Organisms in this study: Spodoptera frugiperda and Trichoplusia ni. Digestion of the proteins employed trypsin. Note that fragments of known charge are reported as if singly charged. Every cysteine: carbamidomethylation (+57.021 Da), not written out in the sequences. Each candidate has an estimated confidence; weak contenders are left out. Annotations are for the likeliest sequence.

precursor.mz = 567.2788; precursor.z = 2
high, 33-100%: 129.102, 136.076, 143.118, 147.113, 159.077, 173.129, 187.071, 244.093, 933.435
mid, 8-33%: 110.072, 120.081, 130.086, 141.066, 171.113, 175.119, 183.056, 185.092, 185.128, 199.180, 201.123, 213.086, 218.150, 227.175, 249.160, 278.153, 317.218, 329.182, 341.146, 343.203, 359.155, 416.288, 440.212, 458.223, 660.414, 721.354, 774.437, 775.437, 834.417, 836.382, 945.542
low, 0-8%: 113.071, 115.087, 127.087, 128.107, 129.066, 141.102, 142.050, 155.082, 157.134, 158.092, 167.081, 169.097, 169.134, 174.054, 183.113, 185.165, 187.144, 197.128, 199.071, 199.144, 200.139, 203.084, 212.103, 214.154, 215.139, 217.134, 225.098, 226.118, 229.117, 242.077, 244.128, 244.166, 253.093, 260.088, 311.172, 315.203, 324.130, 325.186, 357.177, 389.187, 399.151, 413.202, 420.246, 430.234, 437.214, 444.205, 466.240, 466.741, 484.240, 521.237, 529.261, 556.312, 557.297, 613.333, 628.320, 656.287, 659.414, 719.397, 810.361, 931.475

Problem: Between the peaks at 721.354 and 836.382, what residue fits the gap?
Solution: Taking the difference yields 115.028, in agreement with aspartate (D), residue mass 115.027.

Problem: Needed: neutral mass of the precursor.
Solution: By the relation M = (m/z − 1.00728) × 2, M is 1132.543 Da.

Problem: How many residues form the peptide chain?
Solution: It has 10 residues.

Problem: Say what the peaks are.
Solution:
y1 +K 147.113
y2 +M 278.153
y4 +NE 521.237
y6 +SL 721.354
y7 +D 836.382
y8 +P 933.435
b2 +SI 201.123
b4 +PD 413.202
y1-H2O 129.102
y1-NH3 130.086
y3-H2O 389.187
b2-H2O 183.113
a2 173.129
internal-LNE 357.177
internal-SLNE 444.205
internal-PDSLNE 656.287

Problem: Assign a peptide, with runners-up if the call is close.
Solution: SIPDSLNEMK
P(correct): 99%

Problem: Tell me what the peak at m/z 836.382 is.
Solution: m/z 836.382 = y7; the last 7 residues (DSLNEMK), charge 1+.

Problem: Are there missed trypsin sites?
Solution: None were missed.

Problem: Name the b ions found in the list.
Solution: b2 and b4.